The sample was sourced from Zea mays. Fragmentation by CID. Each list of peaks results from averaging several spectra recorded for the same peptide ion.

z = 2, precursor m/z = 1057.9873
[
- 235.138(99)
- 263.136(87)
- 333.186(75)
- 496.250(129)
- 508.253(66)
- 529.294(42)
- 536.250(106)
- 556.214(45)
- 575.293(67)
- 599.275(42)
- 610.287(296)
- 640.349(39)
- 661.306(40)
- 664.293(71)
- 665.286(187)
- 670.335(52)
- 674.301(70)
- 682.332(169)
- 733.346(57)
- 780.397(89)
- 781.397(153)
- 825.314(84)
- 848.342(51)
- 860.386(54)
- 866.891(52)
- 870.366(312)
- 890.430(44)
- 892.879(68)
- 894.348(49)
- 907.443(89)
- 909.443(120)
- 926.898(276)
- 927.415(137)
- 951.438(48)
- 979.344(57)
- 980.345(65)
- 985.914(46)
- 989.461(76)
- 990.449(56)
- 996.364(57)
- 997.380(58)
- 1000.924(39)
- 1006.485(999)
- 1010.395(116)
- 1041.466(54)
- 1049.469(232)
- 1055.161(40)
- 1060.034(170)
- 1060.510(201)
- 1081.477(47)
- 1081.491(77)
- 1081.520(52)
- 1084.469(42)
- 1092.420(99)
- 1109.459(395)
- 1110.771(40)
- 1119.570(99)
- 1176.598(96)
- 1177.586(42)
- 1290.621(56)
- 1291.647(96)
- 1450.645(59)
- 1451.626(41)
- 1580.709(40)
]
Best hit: VYIC[Carbamidomethyl]EC[Carbamidomethyl]NGLPEVANYWK
ID confidence: 99%
Formula: C95H139N23O28S2
Monoisotopic mass: 2113.9601 Da
Intensity explained: 69%
Peaks accounted for:
[
- 235.138(99) "a2"
- 263.136(87) "b2"
- 333.186(75) "y2"
- 496.250(129) "y3"
- 508.253(66) "a4"
- 529.294(42) "unassigned"
- 536.250(106) "b4"
- 556.214(45) "unassigned"
- 575.293(67) "unassigned"
- 599.275(42) "unassigned"
- 610.287(296) "y4"
- 640.349(39) "unassigned"
- 661.306(40) "unassigned"
- 664.293(71) "y5-17"
- 665.286(187) "b5"
- 670.335(52) "unassigned"
- 674.301(70) "int. PEVANY"
- 682.332(169) "unassigned"
- 733.346(57) "unassigned"
- 780.397(89) "y6"
- 781.397(153) "unassigned"
- 825.314(84) "b6"
- 848.342(51) "unassigned"
- 860.386(54) "unassigned"
- 866.891(52) "unassigned"
- 870.366(312) "y14^2"
- 890.430(44) "unassigned"
- 892.879(68) "unassigned"
- 894.348(49) "unassigned"
- 907.443(89) "unassigned"
- 909.443(120) "y7"
- 926.898(276) "y15^2"
- 927.415(137) "y15^2 isotope"
- 951.438(48) "unassigned"
- 979.344(57) "b8-17"
- 980.345(65) "b8-17 isotope"
- 985.914(46) "unassigned"
- 989.461(76) "y8-17"
- 990.449(56) "y8-17 isotope"
- 996.364(57) "b8"
- 997.380(58) "b8 isotope"
- 1000.924(39) "unassigned"
- 1006.485(999) "y8"
- 1010.395(116) "unassigned"
- 1041.466(54) "unassigned"
- 1049.469(232) "precursor-17^2"
- 1055.161(40) "unassigned"
- 1060.034(170) "unassigned"
- 1060.510(201) "unassigned"
- 1081.477(47) "a9"
- 1081.491(77) "unassigned"
- 1081.520(52) "unassigned"
- 1084.469(42) "unassigned"
- 1092.420(99) "b9-17"
- 1109.459(395) "b9"
- 1110.771(40) "unassigned"
- 1119.570(99) "y9"
- 1176.598(96) "y10"
- 1177.586(42) "y10 isotope"
- 1290.621(56) "y11"
- 1291.647(96) "unassigned"
- 1450.645(59) "y12"
- 1451.626(41) "y12 isotope"
- 1580.709(40) "unassigned"
]